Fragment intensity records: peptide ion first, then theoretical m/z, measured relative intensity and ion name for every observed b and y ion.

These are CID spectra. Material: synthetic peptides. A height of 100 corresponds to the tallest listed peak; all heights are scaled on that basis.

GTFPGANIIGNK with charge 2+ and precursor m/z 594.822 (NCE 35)
306.14 (2) = b_3
318.18 (7) = y_3
431.26 (6) = y_4
442.25 (100) = y_9^2
515.79 (55) = y_10^2
531.26 (2) = b_6
544.35 (1) = y_5
566.31 (1) = y_11^2
658.39 (3) = y_6
729.43 (2) = y_7
758.38 (2) = b_8
786.45 (5) = y_8
871.47 (5) = b_9
883.50 (53) = y_9
1030.57 (2) = y_10

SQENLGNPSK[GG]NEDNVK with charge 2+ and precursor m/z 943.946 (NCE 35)
345.14 (1) = b_3
360.22 (6) = y_3
459.18 (4) = b_4
475.25 (5) = y_4
572.27 (18) = b_5
572.78 (3) = y_9^2
585.28 (1) = b_10^2
604.29 (5) = y_5
629.29 (4) = b_6
658.32 (1) = y_11^2
714.86 (2) = y_12^2
718.34 (24) = y_6
743.33 (10) = b_7
764.34 (2) = b_13^2
771.88 (13) = y_13^2
821.36 (2) = b_14^2
836.40 (18) = y_14^2
840.38 (2) = b_8
870.89 (6) = b_15^2
900.43 (3) = y_15^2
927.42 (8) = b_9
960.47 (6) = y_7
1047.51 (4) = y_8
1144.56 (100) = y_9
1169.55 (12) = b_10
1258.60 (17) = y_10
1283.60 (2) = b_11
1315.62 (42) = y_11
1412.64 (4) = b_12
1428.71 (8) = y_12
1527.67 (7) = b_13
1542.75 (2) = y_13
1641.71 (2) = b_14
1740.78 (2) = b_15

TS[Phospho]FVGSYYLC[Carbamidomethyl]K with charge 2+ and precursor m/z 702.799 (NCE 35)
269.05 (4) = b_2
307.14 (15) = y_2
373.68 (3) = y_5^2
416.12 (3) = b_3
417.20 (21) = y_6^2
420.23 (14) = y_3
495.24 (2) = y_8^2
515.19 (19) = b_4
568.78 (6) = y_9^2
572.21 (3) = b_5
583.29 (26) = y_4
652.28 (3) = y_10^2
659.24 (5) = b_6
746.35 (22) = y_5
822.31 (1) = b_7
833.39 (19) = y_6
890.41 (100) = y_7
989.48 (25) = y_8
1098.45 (2) = b_9
1136.54 (8) = y_9
1258.48 (3) = b_10

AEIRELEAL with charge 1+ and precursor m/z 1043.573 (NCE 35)
470.27 (3) = b_4
599.31 (3) = b_5
712.40 (4) = b_6
730.41 (7) = y_6
841.44 (22) = b_7
843.49 (100) = y_7
912.48 (7) = b_8

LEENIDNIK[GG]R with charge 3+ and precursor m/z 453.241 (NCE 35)
175.12 (8) = y_1
209.13 (2) = y_2^2
243.13 (29) = b_2
265.67 (5) = y_3^2
322.70 (13) = y_4^2
372.18 (5) = b_3
380.21 (13) = y_5^2
417.26 (51) = y_2
436.75 (4) = y_6^2
486.22 (11) = b_4
493.77 (8) = y_7^2
530.34 (15) = y_3
558.29 (100) = y_8^2
592.30 (1) = b_9^2
599.30 (11) = b_5
622.82 (41) = y_9^2
644.38 (17) = y_4
714.33 (7) = b_6
759.41 (8) = y_5
828.37 (11) = b_7
941.46 (1) = b_8

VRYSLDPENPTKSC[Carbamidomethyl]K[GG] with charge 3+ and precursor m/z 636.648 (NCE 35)
256.18 (2) = b_2
261.16 (8) = y_1
310.18 (2) = b_5^2
367.70 (2) = b_6^2
369.18 (1) = y_5^2
416.22 (4) = b_7^2
417.71 (35) = y_6^2
421.19 (4) = y_2
474.73 (23) = y_7^2
480.74 (10) = b_8^2
506.27 (2) = b_4
508.22 (10) = y_3
537.76 (15) = b_9^2
539.25 (1) = y_8^2
586.29 (2) = b_10^2
587.78 (62) = y_9^2
619.36 (20) = b_5
645.29 (1) = y_10^2
700.86 (2) = b_12^2
701.84 (1) = y_11^2
734.38 (100) = b_6
737.36 (9) = y_5
744.38 (4) = b_13^2
745.35 (2) = y_12^2
824.39 (14) = b_14^2
826.88 (1) = y_13^2
831.44 (3) = b_7
834.41 (47) = y_6
948.46 (13) = y_7
960.48 (27) = b_8
1074.52 (16) = b_9

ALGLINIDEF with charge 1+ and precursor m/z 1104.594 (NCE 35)
355.23 (5) = b_4
410.16 (3) = y_3
468.32 (9) = b_5
523.24 (1) = y_4
582.36 (24) = b_6
637.28 (27) = y_5
695.45 (74) = b_7
750.37 (13) = y_6
810.47 (37) = b_8
863.45 (5) = y_7
920.47 (21) = y_8
939.51 (100) = b_9
1033.56 (2) = y_9

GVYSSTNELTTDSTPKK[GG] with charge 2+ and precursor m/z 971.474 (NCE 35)
320.16 (2) = b_3
389.25 (10) = y_2
407.19 (4) = b_4
486.30 (100) = y_3
494.22 (1) = b_5
552.80 (2) = y_9^2
587.35 (18) = y_4
595.27 (3) = b_6
674.38 (48) = y_5
709.32 (2) = b_7
724.86 (2) = y_12^2
768.38 (8) = y_13^2
789.41 (33) = y_6
811.90 (27) = y_14^2
838.36 (11) = b_8
890.46 (53) = y_7
893.43 (39) = y_15^2
942.96 (4) = y_16^2
951.44 (11) = b_9
991.51 (75) = y_8
1052.49 (8) = b_10
1104.59 (50) = y_9
1153.54 (6) = b_11
1233.63 (24) = y_10
1268.56 (20) = b_12
1347.68 (26) = y_11
1355.60 (5) = b_13
1448.72 (21) = y_12
1456.64 (18) = b_14
1535.75 (17) = y_13
1622.79 (9) = y_14
1681.79 (7) = b_16

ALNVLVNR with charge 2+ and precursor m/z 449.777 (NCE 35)
175.12 (62) = y_1
185.13 (38) = b_2
251.16 (2) = y_4^2
289.16 (57) = y_2
299.17 (34) = b_3
300.70 (21) = y_5^2
357.72 (28) = y_6^2
388.23 (100) = y_3
398.24 (81) = b_4
414.26 (28) = y_7^2
501.31 (98) = y_4
511.32 (47) = b_5
600.38 (26) = y_5
610.39 (19) = b_6
714.43 (38) = y_6
724.44 (3) = b_7

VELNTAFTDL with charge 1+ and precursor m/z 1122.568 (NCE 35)
348.18 (1) = y_3
456.25 (3) = b_4
495.24 (7) = y_4
557.29 (10) = b_5
566.28 (3) = y_5
628.33 (35) = b_6
667.33 (12) = y_6
775.40 (33) = b_7
781.37 (15) = y_7
876.45 (43) = b_8
894.46 (27) = y_8
991.47 (100) = b_9
1023.50 (9) = y_9

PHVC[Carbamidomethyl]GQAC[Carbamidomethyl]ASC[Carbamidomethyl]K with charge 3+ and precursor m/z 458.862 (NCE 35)
147.11 (2) = y_1
233.11 (3) = y_4^2
235.12 (15) = b_2
247.61 (4) = b_4^2
276.12 (3) = b_5^2
307.14 (8) = y_2
313.13 (56) = y_5^2
334.19 (9) = b_3
340.15 (81) = b_6^2
348.64 (53) = y_6^2
375.67 (100) = b_7^2
394.18 (50) = y_3
412.67 (3) = y_7^2
441.18 (75) = y_8^2
465.21 (60) = y_4
491.21 (27) = b_9^2
494.22 (28) = b_4
521.20 (26) = y_9^2
534.72 (5) = b_10^2
551.24 (7) = b_5
570.73 (16) = y_10^2
614.74 (15) = b_11^2
625.24 (95) = y_5
679.30 (42) = b_6
696.28 (57) = y_6
750.34 (31) = b_7
910.37 (2) = b_8

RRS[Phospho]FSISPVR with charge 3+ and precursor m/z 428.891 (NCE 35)
157.11 (8) = b_2^2
175.12 (22) = y_1
186.12 (8) = y_3^2
229.64 (8) = y_4^2
240.61 (36) = b_3^2
274.19 (6) = y_2
313.21 (2) = b_2
314.14 (12) = b_4^2
329.70 (2) = y_6^2
357.66 (39) = b_5^2
371.24 (43) = y_3
403.23 (5) = y_7^2
414.20 (12) = b_6^2
458.27 (100) = y_4
480.21 (3) = b_3
555.78 (17) = b_9^2
564.78 (8) = y_9^2
571.36 (58) = y_5
627.28 (4) = b_4
658.39 (21) = y_6
714.31 (2) = b_5
805.46 (17) = y_7
827.39 (2) = b_6

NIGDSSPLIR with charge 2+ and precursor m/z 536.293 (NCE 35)
175.12 (1) = y_1
228.13 (18) = b_2
285.16 (2) = b_3
400.18 (4) = b_4
401.29 (1) = y_3
479.27 (5) = y_9^2
487.21 (4) = b_5
498.34 (8) = y_4
574.25 (2) = b_6
585.37 (6) = y_5
672.40 (10) = y_6
787.43 (7) = y_7
844.45 (100) = y_8
897.47 (2) = b_9